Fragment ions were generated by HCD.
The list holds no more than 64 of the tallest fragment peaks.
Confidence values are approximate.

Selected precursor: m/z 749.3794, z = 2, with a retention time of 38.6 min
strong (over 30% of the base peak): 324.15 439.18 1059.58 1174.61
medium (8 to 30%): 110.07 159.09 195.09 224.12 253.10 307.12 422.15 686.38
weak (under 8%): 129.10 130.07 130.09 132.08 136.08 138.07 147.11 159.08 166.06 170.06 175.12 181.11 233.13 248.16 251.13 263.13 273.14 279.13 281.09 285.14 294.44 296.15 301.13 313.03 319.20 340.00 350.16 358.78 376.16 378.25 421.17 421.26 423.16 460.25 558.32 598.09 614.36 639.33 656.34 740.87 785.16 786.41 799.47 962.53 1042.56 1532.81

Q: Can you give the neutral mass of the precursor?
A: 1496.744 Da, from (m/z − 1.00728) × 2.

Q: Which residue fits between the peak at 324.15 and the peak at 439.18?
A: The peaks are 115.03 apart, matching aspartate (D) with residue mass 115.03.

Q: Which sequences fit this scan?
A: WHDPYIQHFVR
Match confidence: confident, 99%

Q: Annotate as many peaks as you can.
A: 110.07 H immonium, 136.08 Y immonium, 159.09 W immonium, 175.12 y1, 253.10 internal HD, 285.14 internal HF, 296.15 a2, 324.15 b2, 376.16 internal DPY, 421.17 b3-H2O, 421.26 y3, 439.18 b3, 558.32 y4, 639.33 internal PYIQH, 656.34 y10(2+), 686.38 y5, 740.87 precursor-NH3(2+), 799.47 y6, 962.53 y7, 1042.56 y8-NH3, 1059.58 y8, 1174.61 y9